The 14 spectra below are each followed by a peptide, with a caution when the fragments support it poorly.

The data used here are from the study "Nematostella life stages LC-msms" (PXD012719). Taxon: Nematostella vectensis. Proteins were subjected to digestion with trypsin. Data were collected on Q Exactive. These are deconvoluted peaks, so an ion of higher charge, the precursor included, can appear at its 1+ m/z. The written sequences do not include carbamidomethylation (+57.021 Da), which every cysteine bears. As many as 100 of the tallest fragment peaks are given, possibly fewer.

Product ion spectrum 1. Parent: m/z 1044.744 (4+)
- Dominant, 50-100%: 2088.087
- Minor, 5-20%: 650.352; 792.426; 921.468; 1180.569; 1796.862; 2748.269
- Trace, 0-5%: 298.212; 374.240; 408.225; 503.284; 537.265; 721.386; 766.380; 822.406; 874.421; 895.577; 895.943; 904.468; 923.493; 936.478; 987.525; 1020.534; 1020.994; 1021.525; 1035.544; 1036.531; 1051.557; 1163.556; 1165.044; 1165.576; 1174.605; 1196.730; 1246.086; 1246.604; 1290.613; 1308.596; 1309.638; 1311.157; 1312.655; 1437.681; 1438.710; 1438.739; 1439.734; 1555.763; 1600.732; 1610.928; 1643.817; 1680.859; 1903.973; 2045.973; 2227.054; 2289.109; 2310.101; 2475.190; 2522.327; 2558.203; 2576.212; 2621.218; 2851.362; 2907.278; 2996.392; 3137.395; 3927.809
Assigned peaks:
374.24 → y4+
503.28 → y5+
650.35 → y6+
721.39 → y7+
792.43 → y8+
921.47 → y9+
1020.53 → y10+
1180.57 → y11+
1437.68 → y13+
1600.73 → y14+
3927.81 → y33+
2289.11 → b19+
2475.19 → b20+
2576.21 → b21+
2996.39 → b24+
1163.56 → y11-NH3+
1290.61 → y12-H2O+
2558.20 → b21-H2O+
Interpretation: FTPPKQEFFLKDDAQHDPFWTYEQCVEAAFEIGGK, 90%
Explained intensity: 25% | Bond coverage: 13 of 34 | Neutral mass: 4174.947 Da

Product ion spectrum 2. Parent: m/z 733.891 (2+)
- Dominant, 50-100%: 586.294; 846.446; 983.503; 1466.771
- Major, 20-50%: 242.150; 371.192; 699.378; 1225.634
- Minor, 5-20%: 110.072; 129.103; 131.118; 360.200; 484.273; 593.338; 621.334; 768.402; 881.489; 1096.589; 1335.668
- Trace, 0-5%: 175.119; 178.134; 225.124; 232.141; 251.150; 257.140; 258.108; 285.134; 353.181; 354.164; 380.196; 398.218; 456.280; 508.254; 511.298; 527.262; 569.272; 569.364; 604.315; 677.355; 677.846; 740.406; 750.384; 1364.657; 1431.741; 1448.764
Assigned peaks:
175.12 → y1+
232.14 → y2+
360.20 → y3+
586.29 → y5+
699.38 → y6+
846.45 → y7+
983.50 → y8+
1096.59 → y9+
1225.63 → y10+
677.36 → y11++
242.15 → b2+
371.19 → b3+
484.27 → b4+
621.33 → b5+
768.40 → b6+
881.49 → b7+
569.27 → y5-NH3+
1335.67 → y11-H2O+
225.12 → b2-NH3+
353.18 → b3-H2O+
354.16 → b3-NH3+
604.32 → b5-NH3+
456.28 → a4+
593.34 → a5+
740.41 → a6+
1466.77 → p+
251.15 → internal LH
257.14 → internal HF-CO
258.11 → internal QE
285.13 → internal HF
398.22 → internal LHF
508.25 → internal QELH
527.26 → internal ELHF
110.07 → immonium H
Interpretation: IQELHFLPEQGR, 99%
Explained intensity: 95% | Bond coverage: 10 of 11 | Neutral mass: 1465.767 Da

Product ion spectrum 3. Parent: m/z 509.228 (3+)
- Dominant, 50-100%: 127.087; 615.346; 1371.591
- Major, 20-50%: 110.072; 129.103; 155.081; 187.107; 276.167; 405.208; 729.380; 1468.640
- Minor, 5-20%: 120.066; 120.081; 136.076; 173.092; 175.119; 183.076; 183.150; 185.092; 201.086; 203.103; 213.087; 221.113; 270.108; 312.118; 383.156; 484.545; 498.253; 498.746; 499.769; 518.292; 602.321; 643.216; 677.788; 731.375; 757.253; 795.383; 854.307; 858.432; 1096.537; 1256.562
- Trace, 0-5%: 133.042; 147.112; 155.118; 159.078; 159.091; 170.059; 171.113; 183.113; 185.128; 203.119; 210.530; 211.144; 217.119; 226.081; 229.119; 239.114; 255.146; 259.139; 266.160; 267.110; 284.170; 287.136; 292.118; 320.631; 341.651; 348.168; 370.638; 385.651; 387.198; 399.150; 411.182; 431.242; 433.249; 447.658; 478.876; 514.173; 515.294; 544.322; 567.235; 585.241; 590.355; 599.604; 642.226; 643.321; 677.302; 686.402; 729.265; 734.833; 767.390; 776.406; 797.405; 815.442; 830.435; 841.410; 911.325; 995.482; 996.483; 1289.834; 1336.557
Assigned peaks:
175.12 → y1+
276.17 → y2+
405.21 → y3+
518.29 → y4+
615.35 → y5+
729.38 → y6+
858.43 → y7+
995.48 → y8+
498.25 → y8++
1096.54 → y9+
1256.56 → y10+
1371.59 → y11+
1468.64 → y12+
734.83 → y12++
155.08 → b2+
270.11 → b3+
399.15 → b7++
911.33 → b8+
259.14 → y2-NH3+
387.20 → y3-H2O+
841.41 → y7-NH3+
677.30 → y11-H2O++
677.79 → y11-NH3++
447.66 → b8-NH3++
127.09 → a2+
183.15 → internal PL-CO
185.09 → internal PD-CO
211.14 → internal PL
213.09 → internal PD
239.11 → internal TH
267.11 → internal HE
514.17 → internal DCTH
110.07 → immonium H
133.04 → immonium C(cam)
996.48 → y8+ M+1
Interpretation: GPDCTHENPLETR, 99%
Explained intensity: 63% | Bond coverage: 12 of 12 | Neutral mass: 1524.662 Da

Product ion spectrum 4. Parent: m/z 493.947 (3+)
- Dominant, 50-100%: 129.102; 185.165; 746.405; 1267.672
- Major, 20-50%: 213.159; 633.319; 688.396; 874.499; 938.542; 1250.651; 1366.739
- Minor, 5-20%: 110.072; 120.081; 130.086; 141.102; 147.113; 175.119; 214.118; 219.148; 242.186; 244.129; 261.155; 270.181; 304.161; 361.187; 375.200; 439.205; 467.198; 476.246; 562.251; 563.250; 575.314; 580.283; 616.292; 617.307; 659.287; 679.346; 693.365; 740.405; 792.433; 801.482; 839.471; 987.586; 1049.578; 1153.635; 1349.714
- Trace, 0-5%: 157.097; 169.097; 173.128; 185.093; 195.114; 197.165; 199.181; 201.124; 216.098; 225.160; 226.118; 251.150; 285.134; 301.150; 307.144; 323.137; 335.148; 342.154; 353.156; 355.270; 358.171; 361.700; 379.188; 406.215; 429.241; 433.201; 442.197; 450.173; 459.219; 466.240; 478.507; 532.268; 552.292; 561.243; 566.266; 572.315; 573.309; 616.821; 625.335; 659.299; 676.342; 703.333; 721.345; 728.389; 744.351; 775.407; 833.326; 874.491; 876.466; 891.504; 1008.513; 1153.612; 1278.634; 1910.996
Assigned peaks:
147.11 → y1+
261.16 → y2+
375.20 → y3+
476.25 → y4+
575.31 → y5+
688.40 → y6+
801.48 → y7+
938.54 → y8+
1153.64 → y10+
1267.67 → y11+
1366.74 → y12+
213.16 → b2+
679.35 → b6+
792.43 → b7+
129.10 → y1-H2O+
130.09 → y1-NH3+
244.13 → y2-NH3+
358.17 → y3-NH3+
459.22 → y4-NH3+
1049.58 → y9-NH3+
1250.65 → y11-NH3+
625.34 → y11-H2O++
1349.71 → y12-NH3+
775.41 → b7-NH3+
185.17 → a2+
173.13 → internal VT-CO
201.12 → internal VT
214.12 → internal VN
216.10 → internal SQ
251.15 → internal HL
301.15 → internal VNS
335.15 → internal SQH-H2O
353.16 → internal SQH
466.24 → internal SQHL
467.20 → internal NSQH
110.07 → immonium H
Interpretation: IVNSQHLIVTNNK, 99%
Explained intensity: 59% | Bond coverage: 11 of 12 | Neutral mass: 1478.819 Da

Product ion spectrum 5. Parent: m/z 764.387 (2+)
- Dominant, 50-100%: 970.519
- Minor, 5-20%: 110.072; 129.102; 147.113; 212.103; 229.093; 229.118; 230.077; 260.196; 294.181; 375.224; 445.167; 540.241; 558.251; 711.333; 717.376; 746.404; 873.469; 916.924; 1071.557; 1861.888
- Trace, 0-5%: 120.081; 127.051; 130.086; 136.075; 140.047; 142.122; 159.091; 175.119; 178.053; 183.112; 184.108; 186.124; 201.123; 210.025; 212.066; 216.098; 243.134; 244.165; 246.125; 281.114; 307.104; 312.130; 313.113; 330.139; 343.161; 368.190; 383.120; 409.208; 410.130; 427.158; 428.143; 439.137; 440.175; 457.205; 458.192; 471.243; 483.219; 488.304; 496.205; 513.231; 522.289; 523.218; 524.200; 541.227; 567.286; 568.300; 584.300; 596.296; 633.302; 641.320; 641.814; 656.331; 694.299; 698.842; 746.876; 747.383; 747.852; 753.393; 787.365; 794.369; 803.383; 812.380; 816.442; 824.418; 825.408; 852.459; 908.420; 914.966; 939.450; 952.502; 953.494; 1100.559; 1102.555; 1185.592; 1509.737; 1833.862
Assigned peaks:
147.11 → y1+
260.20 → y2+
375.22 → y3+
488.30 → y4+
717.38 → y6+
816.44 → y7+
873.47 → y8+
970.52 → y9+
1071.56 → y10+
1185.59 → y11+
229.12 → b2+
343.16 → b3+
457.21 → b4+
558.25 → b5+
129.10 → y1-H2O+
130.09 → y1-NH3+
952.50 → y9-H2O+
953.49 → y9-NH3+
584.30 → y11-H2O++
641.32 → y12-H2O++
641.81 → y12-NH3++
698.84 → y13-H2O++
440.18 → b4-NH3+
540.24 → b5-H2O+
541.23 → b5-NH3+
794.37 → b8-NH3+
908.42 → b9-NH3+
201.12 → a2+
216.10 → internal NT
229.09 → internal NN
230.08 → internal DN
312.13 → internal NNT-H2O
330.14 → internal NNT
368.19 → internal PGVN
445.17 → internal DNNT
483.22 → internal PGVND
Interpretation: IDNNTPGVNDLDLK, 99%
Explained intensity: 60% | Bond coverage: 11 of 13 | Neutral mass: 1526.759 Da

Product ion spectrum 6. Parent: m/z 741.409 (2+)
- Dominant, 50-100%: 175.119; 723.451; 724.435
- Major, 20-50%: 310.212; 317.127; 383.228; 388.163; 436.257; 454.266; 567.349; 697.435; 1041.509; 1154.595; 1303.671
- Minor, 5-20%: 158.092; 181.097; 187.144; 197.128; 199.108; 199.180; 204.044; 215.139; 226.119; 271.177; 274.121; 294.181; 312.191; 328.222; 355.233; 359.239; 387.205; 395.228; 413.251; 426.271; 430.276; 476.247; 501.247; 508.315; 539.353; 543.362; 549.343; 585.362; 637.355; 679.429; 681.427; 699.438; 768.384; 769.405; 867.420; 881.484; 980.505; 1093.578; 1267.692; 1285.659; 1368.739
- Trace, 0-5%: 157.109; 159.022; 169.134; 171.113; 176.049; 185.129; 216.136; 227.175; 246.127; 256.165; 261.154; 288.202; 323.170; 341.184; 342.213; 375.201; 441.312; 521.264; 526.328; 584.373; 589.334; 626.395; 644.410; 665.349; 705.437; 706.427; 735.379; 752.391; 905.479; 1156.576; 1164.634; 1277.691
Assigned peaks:
294.18 → y2+
395.23 → y3+
508.32 → y4+
637.36 → y5+
768.38 → y6+
881.48 → y7+
1041.51 → y8+
521.26 → y8++
1154.60 → y9+
1267.69 → y10+
1368.74 → y11+
215.14 → b2+
328.22 → b3+
441.31 → b4+
197.13 → b2-H2O+
310.21 → b3-H2O+
187.14 → a2+
387.21 → internal LLC
Interpretation: ITLLCLMELTFK, 99%
Explained intensity: 26% | Bond coverage: 10 of 11 | Neutral mass: 1480.803 Da

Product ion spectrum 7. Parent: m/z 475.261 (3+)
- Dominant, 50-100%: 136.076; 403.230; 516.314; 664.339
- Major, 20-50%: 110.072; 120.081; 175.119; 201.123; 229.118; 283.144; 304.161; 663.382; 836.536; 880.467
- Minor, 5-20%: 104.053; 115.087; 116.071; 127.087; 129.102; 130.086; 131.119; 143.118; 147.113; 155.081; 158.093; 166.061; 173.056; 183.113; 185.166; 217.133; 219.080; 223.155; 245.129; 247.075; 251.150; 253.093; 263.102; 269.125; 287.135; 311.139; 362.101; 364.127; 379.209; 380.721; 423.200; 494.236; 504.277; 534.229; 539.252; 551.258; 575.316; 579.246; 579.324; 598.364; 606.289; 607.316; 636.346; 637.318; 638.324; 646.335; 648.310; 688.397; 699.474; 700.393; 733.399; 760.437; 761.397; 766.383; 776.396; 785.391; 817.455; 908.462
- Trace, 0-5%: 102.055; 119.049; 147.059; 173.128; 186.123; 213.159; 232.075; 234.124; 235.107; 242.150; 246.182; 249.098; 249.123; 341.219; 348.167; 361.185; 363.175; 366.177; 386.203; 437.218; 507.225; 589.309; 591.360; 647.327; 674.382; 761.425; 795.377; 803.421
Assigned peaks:
175.12 → y1+
304.16 → y2+
403.23 → y3+
516.31 → y4+
663.38 → y5+
760.44 → y6+
380.72 → y6++
817.46 → y7+
242.15 → b2+
379.21 → b3+
494.24 → b4+
607.32 → b5+
664.34 → b6+
761.40 → b7+
908.46 → b8+
158.09 → y1-NH3+
287.14 → y2-NH3+
386.20 → y3-NH3+
589.31 → b5-H2O+
646.34 → b6-H2O+
579.32 → a5+
636.35 → a6+
733.40 → a7+
880.47 → a8+
127.09 → internal GP-CO
155.08 → internal GP
185.17 → internal LV-CO
201.12 → internal DL-CO
213.16 → internal LV
217.13 → internal PF-CO
229.12 → internal DL
245.13 → internal PF
253.09 → internal HD
366.18 → internal HDL
423.20 → internal HDLG
102.06 → immonium E
110.07 → immonium H
120.08 → immonium F
Interpretation: LQHDLGPFLVER, 99%
Explained intensity: 59% | Bond coverage: 10 of 11 | Neutral mass: 1422.761 Da

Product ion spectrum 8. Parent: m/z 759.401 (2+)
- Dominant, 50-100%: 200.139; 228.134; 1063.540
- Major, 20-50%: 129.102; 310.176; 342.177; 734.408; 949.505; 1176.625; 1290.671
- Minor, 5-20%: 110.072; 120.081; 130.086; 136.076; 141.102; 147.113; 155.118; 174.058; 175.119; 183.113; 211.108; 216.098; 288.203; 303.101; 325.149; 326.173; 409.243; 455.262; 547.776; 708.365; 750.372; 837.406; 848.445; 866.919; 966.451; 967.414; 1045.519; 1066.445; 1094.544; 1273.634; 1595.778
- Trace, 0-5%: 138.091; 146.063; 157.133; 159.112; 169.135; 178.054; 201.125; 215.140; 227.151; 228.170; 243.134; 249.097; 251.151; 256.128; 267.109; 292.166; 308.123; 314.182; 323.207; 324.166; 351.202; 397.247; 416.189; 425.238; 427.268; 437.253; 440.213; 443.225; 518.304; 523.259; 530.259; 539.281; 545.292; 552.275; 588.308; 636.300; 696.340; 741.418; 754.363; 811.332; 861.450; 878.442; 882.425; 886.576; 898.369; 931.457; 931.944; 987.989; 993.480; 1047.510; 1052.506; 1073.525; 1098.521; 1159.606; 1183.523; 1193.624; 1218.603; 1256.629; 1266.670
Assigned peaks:
147.11 → y1+
310.18 → y2+
409.24 → y3+
734.41 → y6+
848.45 → y7+
949.51 → y8+
1063.54 → y9+
1176.63 → y10+
1290.67 → y11+
228.13 → b2+
342.18 → b3+
455.26 → b4+
129.10 → y1-H2O+
130.09 → y1-NH3+
292.17 → y2-H2O+
1159.61 → y10-NH3+
1273.63 → y11-NH3+
211.11 → b2-NH3+
324.17 → b3-H2O+
325.15 → b3-NH3+
437.25 → b4-H2O+
552.28 → b5-NH3+
200.14 → a2+
314.18 → a3+
427.27 → a4+
216.10 → internal NT
326.17 → internal PLD
425.24 → internal PLDV
440.21 → internal NPLD
443.23 → internal NINT
136.08 → immonium Y
Interpretation: NLNINTNPLDVYK, 99%
Explained intensity: 67% | Bond coverage: 9 of 12 | Neutral mass: 1516.787 Da

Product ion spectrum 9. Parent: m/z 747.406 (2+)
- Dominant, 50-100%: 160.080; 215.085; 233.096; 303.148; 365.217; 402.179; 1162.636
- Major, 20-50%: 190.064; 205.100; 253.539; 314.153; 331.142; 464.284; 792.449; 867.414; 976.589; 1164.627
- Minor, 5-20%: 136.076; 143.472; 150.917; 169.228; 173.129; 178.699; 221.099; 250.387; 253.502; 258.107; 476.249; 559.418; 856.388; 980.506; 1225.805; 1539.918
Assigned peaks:
365.22 → y3+
464.28 → y4+
792.45 → y7+
976.59 → y9+
1162.64 → y11+
233.10 → b2+
215.09 → b2-H2O+
314.15 → b3-H2O+
205.10 → a2+
258.11 → internal GEA
Interpretation: MTVGEALTNLVFAK, 90%
Explained intensity: 43% | Bond coverage: 6 of 13 | Neutral mass: 1492.797 Da

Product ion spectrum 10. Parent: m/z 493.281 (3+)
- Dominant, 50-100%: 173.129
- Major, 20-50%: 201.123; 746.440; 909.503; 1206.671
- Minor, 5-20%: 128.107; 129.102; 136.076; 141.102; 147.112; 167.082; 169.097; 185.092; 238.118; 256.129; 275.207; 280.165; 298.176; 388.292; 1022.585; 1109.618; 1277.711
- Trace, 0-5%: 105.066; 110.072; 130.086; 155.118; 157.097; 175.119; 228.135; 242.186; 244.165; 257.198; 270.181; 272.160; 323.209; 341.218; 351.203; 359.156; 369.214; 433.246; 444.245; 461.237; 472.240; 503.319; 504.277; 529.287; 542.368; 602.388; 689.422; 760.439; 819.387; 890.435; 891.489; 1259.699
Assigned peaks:
147.11 → y1+
275.21 → y2+
388.29 → y3+
503.32 → y4+
602.39 → y5+
689.42 → y6+
746.44 → y7+
909.50 → y8+
1022.59 → y9+
1109.62 → y10+
1206.67 → y11+
1277.71 → y12+
201.12 → b2+
272.16 → b3+
369.21 → b4+
129.10 → y1-H2O+
130.09 → y1-NH3+
257.20 → y2-H2O+
891.49 → y8-H2O+
1259.70 → y12-H2O+
351.20 → b4-H2O+
173.13 → a2+
244.17 → a3+
341.22 → a4+
141.10 → internal AP-CO
157.10 → internal PS-CO
167.08 → internal PS-H2O
169.10 → internal AP
185.09 → internal PS
238.12 → internal APS-H2O
242.19 → internal IK
256.13 → internal APS
280.17 → internal PSI-H2O
298.18 → internal PSI
359.16 → internal GSVD
461.24 → internal PSIY
136.08 → immonium Y
Interpretation: SIAPSIYGSVDIKK, 99%
Explained intensity: 92% | Bond coverage: 12 of 13 | Neutral mass: 1476.821 Da

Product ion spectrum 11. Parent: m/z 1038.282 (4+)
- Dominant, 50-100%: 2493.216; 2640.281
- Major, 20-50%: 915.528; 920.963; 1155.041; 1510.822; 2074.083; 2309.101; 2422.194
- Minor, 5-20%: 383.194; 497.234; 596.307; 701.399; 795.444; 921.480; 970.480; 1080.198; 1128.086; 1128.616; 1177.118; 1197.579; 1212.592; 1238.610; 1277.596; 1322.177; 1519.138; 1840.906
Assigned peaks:
701.40 → y6+
915.53 → y8+
1510.82 → y14+
2309.10 → b22+
1155.04 → b22++
2422.19 → b23+
2493.22 → b24+
2640.28 → b25+
1238.61 → b24-NH3++
383.19 → internal PGLD
497.23 → internal PGLDN
596.31 → internal PGLDNV
Interpretation: VIDSGPNDHVFVFFSDHGAPGLIAFPGLDNVLTAQQLNK, 60%
Neutral mass: 4149.099 Da

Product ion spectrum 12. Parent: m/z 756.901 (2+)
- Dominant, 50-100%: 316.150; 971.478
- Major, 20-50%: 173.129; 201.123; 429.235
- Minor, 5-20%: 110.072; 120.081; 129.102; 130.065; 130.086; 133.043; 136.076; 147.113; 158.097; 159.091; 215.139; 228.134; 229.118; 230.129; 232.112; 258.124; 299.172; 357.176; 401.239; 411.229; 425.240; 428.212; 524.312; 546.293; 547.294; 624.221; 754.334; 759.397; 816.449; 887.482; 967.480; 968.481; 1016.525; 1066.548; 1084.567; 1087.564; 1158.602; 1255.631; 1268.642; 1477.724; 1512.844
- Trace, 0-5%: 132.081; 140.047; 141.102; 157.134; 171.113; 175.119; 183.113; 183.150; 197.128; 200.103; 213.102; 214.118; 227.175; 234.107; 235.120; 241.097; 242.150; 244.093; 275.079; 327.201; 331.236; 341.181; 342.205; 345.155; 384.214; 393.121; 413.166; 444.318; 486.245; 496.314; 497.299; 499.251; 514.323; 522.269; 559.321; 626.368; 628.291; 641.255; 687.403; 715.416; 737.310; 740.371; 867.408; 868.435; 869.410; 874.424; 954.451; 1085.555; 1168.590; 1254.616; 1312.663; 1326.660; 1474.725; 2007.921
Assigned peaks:
147.11 → y1+
331.24 → y3+
559.32 → y5+
759.40 → y7+
874.42 → y8+
971.48 → y9+
486.25 → y9++
1084.57 → y10+
1312.66 → y12+
201.12 → b2+
316.15 → b3+
429.24 → b4+
129.10 → y1-H2O+
130.09 → y1-NH3+
954.45 → y9-NH3+
1066.55 → y10-H2O+
183.11 → b2-H2O+
411.23 → b4-H2O+
524.31 → b5-H2O+
173.13 → a2+
401.24 → a4+
299.17 → internal NIA
342.21 → internal DLL
413.17 → internal PDAE
641.26 → internal PDAENN
Interpretation: TVDLLPDAENNIAK, 99%
Explained intensity: 46% | Bond coverage: 9 of 13 | Neutral mass: 1511.787 Da

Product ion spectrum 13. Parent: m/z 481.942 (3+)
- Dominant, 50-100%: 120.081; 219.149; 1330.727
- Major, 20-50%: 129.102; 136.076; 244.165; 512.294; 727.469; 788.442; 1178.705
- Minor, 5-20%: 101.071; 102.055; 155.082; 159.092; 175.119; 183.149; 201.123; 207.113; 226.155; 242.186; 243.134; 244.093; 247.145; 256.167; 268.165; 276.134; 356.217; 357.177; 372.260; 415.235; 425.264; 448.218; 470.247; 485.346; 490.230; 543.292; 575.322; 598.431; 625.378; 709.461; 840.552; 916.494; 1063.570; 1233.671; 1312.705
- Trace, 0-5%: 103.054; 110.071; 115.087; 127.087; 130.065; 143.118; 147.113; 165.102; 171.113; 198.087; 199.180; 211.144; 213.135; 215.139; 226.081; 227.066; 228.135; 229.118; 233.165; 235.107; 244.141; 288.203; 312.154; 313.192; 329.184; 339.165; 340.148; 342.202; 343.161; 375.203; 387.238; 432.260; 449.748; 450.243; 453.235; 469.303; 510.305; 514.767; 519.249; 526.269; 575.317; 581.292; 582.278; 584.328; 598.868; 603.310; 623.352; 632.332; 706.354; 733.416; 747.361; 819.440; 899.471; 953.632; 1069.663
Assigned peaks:
175.12 → y1+
288.20 → y2+
425.26 → y3+
213.14 → y3++
512.29 → y4+
625.38 → y5+
313.19 → y5++
788.44 → y6+
916.49 → y7+
1063.57 → y8+
1233.67 → y10+
1330.73 → y11+
211.14 → b2+
268.17 → b3+
819.44 → b7+
899.47 → y7-NH3+
449.75 → y7-H2O++
450.24 → y7-NH3++
1312.71 → y11-H2O+
510.31 → b5-H2O+
183.15 → a2+
127.09 → internal PG-CO
143.12 → internal GL-CO
155.08 → internal PG
171.11 → internal GL
201.12 → internal LS
276.13 → internal FQ
415.24 → internal PGLF
543.29 → internal PGLFQ
706.35 → internal PGLFQY
101.07 → immonium Q
110.07 → immonium H
120.08 → immonium F
136.08 → immonium Y
Interpretation: LPGLFQYLSHIR, 99%
Explained intensity: 49% | Bond coverage: 11 of 11 | Neutral mass: 1442.804 Da

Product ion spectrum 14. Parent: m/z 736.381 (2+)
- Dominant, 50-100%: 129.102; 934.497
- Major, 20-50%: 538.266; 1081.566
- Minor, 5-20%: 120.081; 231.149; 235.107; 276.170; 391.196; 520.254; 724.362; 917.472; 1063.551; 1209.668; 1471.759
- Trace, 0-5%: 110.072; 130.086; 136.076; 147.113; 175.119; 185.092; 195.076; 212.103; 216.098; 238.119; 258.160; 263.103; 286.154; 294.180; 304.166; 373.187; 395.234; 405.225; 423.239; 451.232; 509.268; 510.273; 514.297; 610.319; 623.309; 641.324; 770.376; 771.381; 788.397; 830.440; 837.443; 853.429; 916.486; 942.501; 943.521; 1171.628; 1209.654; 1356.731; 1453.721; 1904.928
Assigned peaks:
147.11 → y1+
294.18 → y2+
395.23 → y3+
509.27 → y4+
610.32 → y5+
724.36 → y6+
837.44 → y7+
934.50 → y8+
1081.57 → y9+
1209.67 → y10+
1356.73 → y11+
263.10 → b2+
391.20 → b3+
538.27 → b4+
129.10 → y1-H2O+
130.09 → y1-NH3+
276.17 → y2-H2O+
916.49 → y8-H2O+
917.47 → y8-NH3+
1063.55 → y9-H2O+
373.19 → b3-H2O+
520.25 → b4-H2O+
235.11 → a2+
510.27 → a4+
1471.76 → p+
216.10 → internal NT
423.24 → internal FKF
641.32 → internal PLNTNT
120.08 → immonium F
Interpretation: DFKFPLNTNTFK, 99%
Explained intensity: 86% | Bond coverage: 11 of 11 | Neutral mass: 1470.747 Da